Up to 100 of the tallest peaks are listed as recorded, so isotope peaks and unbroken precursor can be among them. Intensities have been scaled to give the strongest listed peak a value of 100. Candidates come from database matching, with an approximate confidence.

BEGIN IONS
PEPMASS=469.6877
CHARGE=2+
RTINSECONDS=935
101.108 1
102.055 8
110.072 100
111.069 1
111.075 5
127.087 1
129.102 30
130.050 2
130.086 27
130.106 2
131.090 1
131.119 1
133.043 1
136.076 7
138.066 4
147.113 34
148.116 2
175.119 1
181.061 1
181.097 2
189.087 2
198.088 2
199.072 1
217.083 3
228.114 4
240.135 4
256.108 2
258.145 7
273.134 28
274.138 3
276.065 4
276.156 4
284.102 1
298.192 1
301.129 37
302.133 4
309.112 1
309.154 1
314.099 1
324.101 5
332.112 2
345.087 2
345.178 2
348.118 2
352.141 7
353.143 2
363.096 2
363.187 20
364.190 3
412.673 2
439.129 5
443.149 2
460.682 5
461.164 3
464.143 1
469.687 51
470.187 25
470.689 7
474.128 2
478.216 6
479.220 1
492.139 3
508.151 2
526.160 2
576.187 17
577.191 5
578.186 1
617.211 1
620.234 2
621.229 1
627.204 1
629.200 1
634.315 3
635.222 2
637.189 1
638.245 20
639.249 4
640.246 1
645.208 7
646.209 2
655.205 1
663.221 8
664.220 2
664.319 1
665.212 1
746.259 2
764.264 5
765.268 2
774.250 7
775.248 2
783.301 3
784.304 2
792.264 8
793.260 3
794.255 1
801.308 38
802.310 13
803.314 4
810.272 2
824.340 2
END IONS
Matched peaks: 147.113 is y1+, 276.156 is y2+, 363.187 is y3+, 478.216 is y4+, 638.245 is y5+, 801.308 is y6+, 301.129 is b2+, 461.164 is b3+, 576.187 is b4+, 663.221 is b5+, 332.112 is b5++, 792.264 is b6+, 129.102 is y1-H2O+, 130.086 is y1-NH3+, 258.145 is y2-H2O+, 345.178 is y3-H2O+, 620.234 is y5-H2O+, 783.301 is y6-H2O+, 443.149 is b3-H2O+, 645.208 is b5-H2O+, 774.250 is b6-H2O+, 273.134 is a2+, 635.222 is a5+, 764.264 is a6+, 460.682 is parent-H2O++, 469.687 is parent++, 189.087 is int(SE-CO), 199.072 is int(SE-H2O), 217.083 is int(SE), 276.065 is int(C[Carbamidomethyl]D), 324.101 is int(YC[Carbamidomethyl]), 345.087 is int(C[Carbamidomethyl]DS-H2O), 363.096 is int(C[Carbamidomethyl]DS), 439.129 is int(YC[Carbamidomethyl]D), 492.139 is int(C[Carbamidomethyl]DSE), 526.160 is int(YC[Carbamidomethyl]DS), 101.108 is immonium K, 102.055 is immonium E, 110.072 is immonium H, 133.043 is immonium C(cam), 136.076 is immonium Y, 111.075 is immonium H 13C, 130.106 is y1-H2O+ 13C, 131.090 is y1-NH3+ 13C, 148.116 is y1+ 13C, 274.138 is a2+ 13C, 302.133 is b2+ 13C, 364.190 is y3+ 13C, 470.187 is parent++ 13C, 470.689 is parent++ 13C2, 479.220 is y4+ 13C, 577.191 is b4+ 13C, 639.249 is y5+ 13C, 640.246 is y5+ 13C2, 646.209 is b5-H2O+ 13C, 664.220 is b5+ 13C, 765.268 is a6+ 13C, 775.248 is b6-H2O+ 13C, 784.304 is y6-H2O+ 13C, 793.260 is b6+ 13C, 802.310 is y6+ 13C, 803.314 is y6+ 13C2
Best match: HYC[Carbamidomethyl]DSEK (prob. 99%)
Mods: carbamidomethylation on C3
Formula: C38H55N11O15S
Monoisotopic mass: 937.3600 Da
Error: +0.9 ppm
Intensity explained: 91%
Species: Homo sapiens
Observed mass: 937.361 Da
Order not fixed by the main ion series: none

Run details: The sample derives from Homo sapiens. Sample conditions: material: cell line; strain: SNU119. The proteins had been digested by trypsin. Method used for fragmentation: HCD.